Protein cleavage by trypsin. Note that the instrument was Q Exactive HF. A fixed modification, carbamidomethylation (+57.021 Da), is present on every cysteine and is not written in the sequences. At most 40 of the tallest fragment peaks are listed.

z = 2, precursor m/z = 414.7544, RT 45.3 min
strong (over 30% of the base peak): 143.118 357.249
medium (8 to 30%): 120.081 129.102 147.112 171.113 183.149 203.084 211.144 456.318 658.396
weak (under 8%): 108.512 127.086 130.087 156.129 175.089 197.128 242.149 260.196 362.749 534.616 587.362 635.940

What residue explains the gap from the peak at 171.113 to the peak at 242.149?
A difference of 71.036 is observed; it matches alanine (A), residue mass 71.037.

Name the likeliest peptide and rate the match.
{"GLAMVPLK": 0.99}

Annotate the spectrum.
147.112 [y1], 260.196 [y2], 357.249 [y3], 456.318 [y4], 587.362 [y5], 658.396 [y6], 171.113 [b2], 242.149 [b3], 129.102 [y1-H2O], 130.087 [y1-NH3], 143.118 [a2], 175.089 [int. AM-CO], 183.149 [int. PL-CO], 197.128 [int. VP], 203.084 [int. AM], 211.144 [int. PL]

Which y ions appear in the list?
y1, y2, y3, y4, y5 and y6.

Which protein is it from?
Aldehyde oxidase (AOX1, Q06278), residues 1006 to 1013.